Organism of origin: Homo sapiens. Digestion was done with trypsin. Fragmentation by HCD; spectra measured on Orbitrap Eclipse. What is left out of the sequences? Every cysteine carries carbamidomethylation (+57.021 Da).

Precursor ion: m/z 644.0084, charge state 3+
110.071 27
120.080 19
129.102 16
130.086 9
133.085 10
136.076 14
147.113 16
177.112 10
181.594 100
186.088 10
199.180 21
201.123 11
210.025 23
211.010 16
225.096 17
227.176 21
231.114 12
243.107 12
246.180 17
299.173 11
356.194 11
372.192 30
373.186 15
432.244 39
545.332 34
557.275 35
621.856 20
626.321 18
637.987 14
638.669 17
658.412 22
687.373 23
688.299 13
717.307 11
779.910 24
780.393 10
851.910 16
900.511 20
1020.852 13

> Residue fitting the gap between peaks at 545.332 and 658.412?
Taking the difference yields 113.080, in agreement with leucine or isoleucine (L/I), residue mass 113.084.

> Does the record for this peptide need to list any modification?
Yes, report cyclisation to pyroglutamate on the N-terminus.

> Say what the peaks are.
ion	m/z
Imm-F	120.08
y1-H2O	129.10
y1-NH3	130.09
y1	147.11
int. GQ	186.09
int. LL-CO	199.18
int. LL	227.18
a2	231.11
int. NQ	243.11
y2	246.18
int. LGQ	299.17
int. QLN	356.19
b3	372.19
y4	432.24
y5	545.33
b5	557.28
y11++	621.86
y6	658.41
y12++	687.37
b6	688.30
y14++	779.91
y8	900.51

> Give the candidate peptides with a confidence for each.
{"[Gln->pyro-Glu]-QFLGQMTQLNQLLGEVK": "99%"}

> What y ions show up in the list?
y1, y2, y4, y5, y6, y8, y11, y12 and y14.

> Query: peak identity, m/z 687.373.
That's y12++ at m/z 687.373, in other words the last 12 residues (MTQLNQLLGEVK), charge 2+.

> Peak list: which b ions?
b3, b5 and b6.

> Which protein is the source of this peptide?
Thrombospondin-4 (THBS4, P35443), residues 222 to 238.